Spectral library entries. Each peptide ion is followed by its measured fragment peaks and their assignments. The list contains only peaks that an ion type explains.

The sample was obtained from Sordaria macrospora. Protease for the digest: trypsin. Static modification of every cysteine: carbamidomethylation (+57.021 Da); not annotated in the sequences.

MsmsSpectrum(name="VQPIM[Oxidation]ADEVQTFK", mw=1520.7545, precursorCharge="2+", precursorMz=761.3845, msms=[(120.081,10,"immonium F"),(129.102,15,"y1-H2O"),(147.112,14,"y1"),(183.149,79,"int PI-CO"),(200.139,6,"a2"),(211.108,43,"b2-NH3"),(211.143,38,"int PI"),(228.134,78,"b2"),(294.180,15,"y2"),(358.180,27,"int PIM[Oxidation]"),(395.230,14,"y3"),(429.215,10,"int PIM[Oxidation]A"),(505.280,2,"y4-H2O"),(506.264,4,"y4-NH3"),(523.285,18,"y4"),(542.748,5,"y9++"),(544.242,8,"int PIM[Oxidation]AD"),(599.294,8,"y10++"),(615.824,22,"y11-CH4SO++"),(622.355,16,"y5"),(638.813,5,"y11-H2O++"),(647.821,96,"y11++"),(673.286,13,"int PIM[Oxidation]ADE"),(702.842,9,"y12-H2O++"),(751.401,18,"y6"),(866.421,30,"y7"),(900.414,6,"b8"),(937.460,58,"y8"),(1020.499,57,"y9-CH4SO"),(1084.497,90,"y9"),(1197.582,16,"y10"),(1230.631,87,"y11-CH4SO"),(1276.612,3,"y11-H2O"),(1294.629,100,"y11")])
Assignment confidence: 0.99

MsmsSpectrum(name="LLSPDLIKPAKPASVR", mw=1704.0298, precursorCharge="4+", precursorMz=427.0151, msms=[(141.102,5,"int PA-CO"),(157.097,17,"int SP-CO"),(169.097,5,"int PA"),(173.129,7,"int LS-CO"),(175.118,9,"y1"),(185.092,16,"int SP"),(199.180,55,"a2"),(201.123,13,"int LS"),(213.087,21,"int PD"),(227.175,13,"b2"),(229.119,9,"int DL"),(242.186,5,"int IK"),(265.158,45,"y5++"),(282.107,5,"int SPD-H2O"),(297.192,17,"int KPA"),(300.119,17,"int SPD"),(326.170,18,"int PDL"),(361.220,10,"y3"),(411.260,4,"b4"),(425.289,10,"int KPAK"),(432.259,23,"y4"),(439.255,8,"int PDLI"),(526.285,7,"b5"),(529.309,100,"y5"),(590.382,12,"y11++"),(657.404,6,"y6"),(696.422,17,"y13++"),(728.436,5,"y7"),(825.494,94,"y8"),(953.591,28,"y9"),(1066.674,6,"y10"),(1294.782,46,"y12"),(1391.835,55,"y13"),(1478.864,18,"y14")])
Assignment confidence: 0.99

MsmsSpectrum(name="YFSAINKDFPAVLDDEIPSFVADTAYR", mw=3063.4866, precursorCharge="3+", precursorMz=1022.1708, msms=[(245.077,2,"int DE"),(268.165,2,"int PAV"),(283.144,6,"a2"),(311.138,4,"b2"),(314.150,2,"int PSF-H2O"),(332.160,2,"int PSF"),(344.145,3,"int LDD"),(360.104,2,"int DDE"),(380.161,1,"b3-H2O"),(398.168,2,"b3"),(451.197,2,"b4-H2O"),(469.209,1,"b4"),(473.187,4,"int LDDE"),(496.275,2,"int PAVLD"),(510.268,9,"y4"),(554.298,1,"a5"),(582.297,2,"b5"),(611.304,3,"int PAVLDD"),(625.292,4,"y5"),(696.329,8,"b6"),(795.402,6,"y7"),(939.459,2,"b8"),(942.474,6,"y8"),(1029.497,6,"y9"),(1069.503,1,"b9-NH3"),(1086.525,11,"b9"),(1108.534,4,"y10-H2O"),(1126.551,100,"y10"),(1239.634,6,"y11"),(1254.620,9,"b11"),(1353.680,10,"b12"),(1368.683,3,"y12"),(1483.701,1,"y13"),(1484.714,2,"y13 isotope"),(1598.735,1,"y14"),(1825.871,1,"b16"),(1938.961,1,"b17")])
Assignment confidence: 0.99